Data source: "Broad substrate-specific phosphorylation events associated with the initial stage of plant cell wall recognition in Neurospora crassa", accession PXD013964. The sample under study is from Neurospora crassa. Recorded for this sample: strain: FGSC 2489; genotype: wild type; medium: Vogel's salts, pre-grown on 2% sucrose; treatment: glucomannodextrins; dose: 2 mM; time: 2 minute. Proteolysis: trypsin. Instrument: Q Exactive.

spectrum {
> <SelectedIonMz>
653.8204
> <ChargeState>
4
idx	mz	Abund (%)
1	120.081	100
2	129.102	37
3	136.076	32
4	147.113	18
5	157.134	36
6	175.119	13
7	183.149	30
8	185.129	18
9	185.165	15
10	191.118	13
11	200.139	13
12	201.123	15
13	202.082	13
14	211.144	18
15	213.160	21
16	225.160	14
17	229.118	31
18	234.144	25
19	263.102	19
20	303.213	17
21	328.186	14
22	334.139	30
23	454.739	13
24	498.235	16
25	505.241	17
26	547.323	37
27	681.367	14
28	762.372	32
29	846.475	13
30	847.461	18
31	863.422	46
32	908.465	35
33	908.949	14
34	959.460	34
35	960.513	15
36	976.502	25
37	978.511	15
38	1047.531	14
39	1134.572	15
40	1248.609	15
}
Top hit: NDKFPSSAAFDAINSALTGSEADRK (probable)
PTMs: none
Formula: C111H174N32O41
Theoretical neutral mass: 2611.2514 Da
Error: +0.4 ppm
Bonds covered: 10 of 24
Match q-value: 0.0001
Protein match: Oleate-induced peroxisomal protein (NCU06643, F5HDG5)
Residues: 5-29
Taxon: Neurospora crassa
Measured neutral mass: 2611.252 Da
Residues whose order the peaks leave open: N1-F4, P5-A12, G19-D23
Peak assignments:
Imm-F	120.081
y1-H2O+	129.102
y1+	147.113
a2+	202.082
y2+	303.213
internal AFD	334.139
b4+	505.241
y13++	681.367
y7+	762.372
y8+	863.422
y9+	976.502
y10+	1047.531
y11+	1134.572
y12+	1248.609